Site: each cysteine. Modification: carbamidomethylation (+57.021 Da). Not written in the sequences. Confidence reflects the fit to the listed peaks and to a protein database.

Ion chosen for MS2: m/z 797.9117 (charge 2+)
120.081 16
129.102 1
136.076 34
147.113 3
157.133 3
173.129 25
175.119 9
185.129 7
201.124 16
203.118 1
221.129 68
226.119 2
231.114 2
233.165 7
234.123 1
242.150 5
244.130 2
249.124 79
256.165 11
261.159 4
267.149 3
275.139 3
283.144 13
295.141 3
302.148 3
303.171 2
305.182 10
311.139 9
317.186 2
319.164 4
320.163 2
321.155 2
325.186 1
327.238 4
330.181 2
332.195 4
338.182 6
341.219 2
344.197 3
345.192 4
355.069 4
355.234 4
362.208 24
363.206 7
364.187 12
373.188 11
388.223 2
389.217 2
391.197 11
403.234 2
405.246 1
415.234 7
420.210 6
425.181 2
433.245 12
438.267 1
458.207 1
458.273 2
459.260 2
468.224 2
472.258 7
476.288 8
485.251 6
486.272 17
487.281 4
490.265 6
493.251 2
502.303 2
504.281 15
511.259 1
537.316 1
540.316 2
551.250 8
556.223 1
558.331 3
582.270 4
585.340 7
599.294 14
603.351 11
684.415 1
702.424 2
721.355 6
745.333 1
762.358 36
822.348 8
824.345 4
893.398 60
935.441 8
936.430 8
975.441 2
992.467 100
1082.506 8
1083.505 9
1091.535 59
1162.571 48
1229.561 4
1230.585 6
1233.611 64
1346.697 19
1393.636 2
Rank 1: TFIAAVVMYNFYR, 0.99
Molecular formula: C77H111N17O18S
Calculated monoisotopic mass: 1593.8014 Da
Mass error: +4.7 ppm
Matched intensity: 76%
Species: Homo sapiens
Peaks accounted for: F immonium 120.081 | Y immonium 136.076 | internal IA-CO 157.133 | y1 175.119 | internal IA 185.129 | a2 221.129 | b2-H2O 231.114 | internal FI-CO 233.165 | internal AAV 242.150 | b2 249.124 | internal IAA 256.165 | internal FI 261.159 | internal FY-CO 283.144 | internal FY 311.139 | y2-NH3 321.155 | internal FIA 332.195 | y2 338.182 | internal AAVV 341.219 | b3-H2O 344.197 | internal IAAV 355.234 | b3 362.208 | internal FIAA 403.234 | b4-H2O 415.234 | internal YNF 425.181 | b4 433.245 | y3-NH3 468.224 | a5 476.288 | y3 485.251 | b5-H2O 486.272 | internal VVMY 493.251 | b5 504.281 | internal MYNF 556.223 | y4-NH3 582.270 | b6-H2O 585.340 | y4 599.294 | b6 603.351 | b7-H2O 684.415 | b7 702.424 | y5-NH3 745.333 | y5 762.358 | y6 893.398 | y7-NH3 975.441 | y7 992.467 | y8 1091.535 | y9 1162.571 | y10 1233.611 | y11 1346.697

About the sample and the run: In terms of species, the sample is from Homo sapiens. Peptides were generated by digestion with trypsin. Dissociation method: HCD.